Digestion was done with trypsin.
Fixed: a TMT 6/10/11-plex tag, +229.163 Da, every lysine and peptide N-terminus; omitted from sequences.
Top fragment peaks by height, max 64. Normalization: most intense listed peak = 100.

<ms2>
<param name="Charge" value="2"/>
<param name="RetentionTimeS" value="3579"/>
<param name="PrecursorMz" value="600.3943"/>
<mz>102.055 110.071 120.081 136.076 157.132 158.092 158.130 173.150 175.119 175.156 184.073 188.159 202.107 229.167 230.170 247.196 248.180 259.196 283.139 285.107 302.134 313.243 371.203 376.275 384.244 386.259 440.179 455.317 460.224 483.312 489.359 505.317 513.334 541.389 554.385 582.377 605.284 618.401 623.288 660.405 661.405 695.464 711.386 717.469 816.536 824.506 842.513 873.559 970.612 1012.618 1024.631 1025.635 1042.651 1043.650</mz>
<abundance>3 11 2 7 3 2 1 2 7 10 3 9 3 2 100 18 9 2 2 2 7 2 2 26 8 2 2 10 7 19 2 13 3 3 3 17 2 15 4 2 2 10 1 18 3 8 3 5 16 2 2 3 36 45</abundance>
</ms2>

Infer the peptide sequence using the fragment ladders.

Converting the precursor at m/z 600.3943 (2+) to neutral mass gives 1198.774 Da.

y series | from C-terminus | start H2O + H+ (19.018):
y1 376.275: +357.257 = K(+229.16)
y2 505.317: +129.042 = E
y3 618.401: +113.084 = L/I
y4 717.469: +99.068 = V
y5 816.536: +99.067 = V
y6 873.559: +57.023 = G
What is left from the last y ion to MH+: 326.22 = P with the terminal +229.16

b series, reading in from the N-terminus, initial value a proton (1.007):
b2 384.244: +383.237 = possibly G + P, after taking off the terminal +229.16
b3 483.312: +99.068 = V
b4 582.377: +99.065 = V
b5 695.464: +113.087 = L/I
b6 824.506: +129.042 = E
Taking water and the last b ion from MH+ leaves 357.26 = K(+229.16)

Peptide: PGVVIEK | calculated mass: 1198.769 Da. These steps cannot tell L from I.

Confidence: near certain, 99%
Marked peaks:
m/z 376.28: y1 +K
m/z 505.32: y2 +E
m/z 618.40: y3 +I
m/z 717.47: y4 +V
m/z 816.54: y5 +V
m/z 873.56: y6 +G
m/z 384.24: b2 +PG
m/z 483.31: b3 +V
m/z 582.38: b4 +V
m/z 695.46: b5 +I
m/z 824.51: b6 +E
m/z 455.32: a3
m/z 554.39: a4
m/z 102.06: immonium E
m/z 230.17: tag ion